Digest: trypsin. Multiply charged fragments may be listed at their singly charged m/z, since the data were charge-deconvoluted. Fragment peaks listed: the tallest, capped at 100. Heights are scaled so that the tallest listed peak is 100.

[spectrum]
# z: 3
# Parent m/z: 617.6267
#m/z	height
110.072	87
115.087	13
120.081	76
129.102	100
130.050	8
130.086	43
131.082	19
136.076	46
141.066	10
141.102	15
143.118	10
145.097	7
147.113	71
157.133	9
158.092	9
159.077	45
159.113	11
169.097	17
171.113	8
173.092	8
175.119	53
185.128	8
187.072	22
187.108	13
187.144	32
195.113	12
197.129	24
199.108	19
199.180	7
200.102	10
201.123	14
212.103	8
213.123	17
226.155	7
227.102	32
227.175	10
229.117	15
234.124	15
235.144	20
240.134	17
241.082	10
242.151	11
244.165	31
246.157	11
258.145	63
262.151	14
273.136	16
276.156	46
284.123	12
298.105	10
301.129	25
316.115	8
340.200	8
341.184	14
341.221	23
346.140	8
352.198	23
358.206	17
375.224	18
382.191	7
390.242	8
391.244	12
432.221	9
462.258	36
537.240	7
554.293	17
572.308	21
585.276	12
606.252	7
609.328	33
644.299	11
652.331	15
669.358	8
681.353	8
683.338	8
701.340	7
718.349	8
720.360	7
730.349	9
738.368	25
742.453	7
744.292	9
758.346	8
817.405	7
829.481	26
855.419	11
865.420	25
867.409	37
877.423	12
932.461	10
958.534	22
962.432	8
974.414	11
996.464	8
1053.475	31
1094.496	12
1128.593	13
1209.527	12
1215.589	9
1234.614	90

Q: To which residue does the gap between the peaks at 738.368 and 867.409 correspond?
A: That is a gap of 129.041, so it matches glutamate (E) (residue mass 129.043).

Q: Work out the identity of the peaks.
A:
m/z 147.113: y1 +K
m/z 276.156: y2 +E
m/z 375.224: y3 +V
m/z 462.258: y4 +S
m/z 609.328: y5 +F
m/z 738.368: y6 +E
m/z 867.409: y7 +E
m/z 996.464: y8 +E
m/z 1053.475: y9 +G
m/z 129.102: b2++ +KK
m/z 572.308: b5 +EGE
m/z 669.358: b6 +P
m/z 855.419: b8 +EG
m/z 130.086: y1-NH3
m/z 258.145: y2-H2O
m/z 720.360: y6-H2O
m/z 554.293: b5-H2O
m/z 652.331: b6-NH3
m/z 284.123: int. GEP
m/z 298.105: int. EGE-H2O
m/z 316.115: int. EGE
m/z 120.081: Imm-F

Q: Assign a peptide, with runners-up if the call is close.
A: KKEGEPEGEEEFSVEK
Confidence: firm, 99%